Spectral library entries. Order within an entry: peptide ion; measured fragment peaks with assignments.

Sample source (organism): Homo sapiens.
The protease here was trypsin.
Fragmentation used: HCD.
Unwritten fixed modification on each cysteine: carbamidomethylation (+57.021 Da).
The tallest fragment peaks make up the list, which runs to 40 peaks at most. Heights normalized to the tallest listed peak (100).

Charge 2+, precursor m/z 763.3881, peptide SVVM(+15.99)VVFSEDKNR
> 132.823[4]
> 152.031[4]
> 159.113[12] = a2
> 166.087[6]
> 175.119[27] = y1
> 183.579[5]
> 187.108[13] = b2
> 247.111[27] = int VM(+15.99)
> 262.324[6]
> 286.178[29] = b3
> 294.953[11]
> 346.180[10] = int VVM(+15.99)
> 401.945[6]
> 405.210[9]
> 415.202[7] = b4-18
> 417.258[26] = y3
> 433.211[33] = b4
> 468.286[7] = b5-64
> 509.989[11]
> 532.281[13] = b5
> 589.316[8]
> 620.803[8] = y10^2
> 621.307[13]
> 638.336[9] = y11-64^2
> 638.830[13]
> 670.339[35] = y11^2
> 710.293[15]
> 719.299[31]
> 726.315[11]
> 731.390[78] = parent-64^2
> 741.320[38]
> 741.822[62]
> 748.363[54] = y6
> 785.416[9]
> 895.431[100] = y7
> 994.499[70] = b9
> 1093.570[42] = y9
Certainty: 99%

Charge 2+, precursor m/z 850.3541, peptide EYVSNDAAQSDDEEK
> 102.055[10] = a1
> 129.102[16] = y1-18
> 136.076[15] = immonium Y
> 137.117[7]
> 147.112[17] = y1
> 187.108[9] = int VS
> 227.103[7]
> 247.108[8]
> 262.105[7]
> 265.118[70] = a2
> 270.145[20]
> 275.103[23] = b2-18
> 293.113[98] = b2
> 317.110[9] = int SND
> 346.125[8]
> 358.161[18]
> 360.140[21]
> 374.170[33] = b3-18
> 392.184[18] = b3
> 475.164[25]
> 570.237[9]
> 588.258[15]
> 589.250[7]
> 661.283[8]
> 690.273[8] = b6-18
> 716.313[7]
> 722.284[52] = y6
> 764.329[20]
> 825.313[7]
> 832.330[9] = y7-18
> 833.323[37] = b8-17
> 921.376[71] = y8
> 992.415[46] = y9
> 1107.445[39] = y10
> 1139.399[9]
> 1143.419[8]
> 1221.483[29] = y11
> 1308.518[100] = y12
> 1407.583[25] = y13
> 1408.565[18]
Certainty: 99%

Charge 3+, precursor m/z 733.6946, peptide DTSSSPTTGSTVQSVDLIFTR
> 110.259[6]
> 126.055[6]
> 144.065[16]
> 153.065[11]
> 157.060[6]
> 159.112[16]
> 171.075[12]
> 175.118[25] = y1
> 189.086[32] = a2
> 198.087[6]
> 199.070[28] = b2-18
> 217.081[32] = b2
> 259.139[7] = y2-17
> 268.092[14]
> 276.166[32] = y2
> 284.007[14]
> 286.102[29] = b3-18
> 302.135[5] = int SVD
> 313.023[52]
> 355.122[6]
> 373.133[7] = b4-18
> 412.183[6]
> 413.166[6]
> 423.233[77] = y3
> 460.164[17] = b5-18
> 509.234[12]
> 530.791[25] = y9-18^2
> 536.316[60] = y4
> 608.301[6]
> 626.309[7]
> 649.401[65] = y5
> 695.330[6]
> 764.426[100] = y6
> 863.496[30] = y7
> 950.532[53] = y8
> 986.401[6]
> 1043.544[6]
> 1060.575[12] = y9-18
> 1061.572[25]
> 1078.587[30] = y9
Certainty: 99%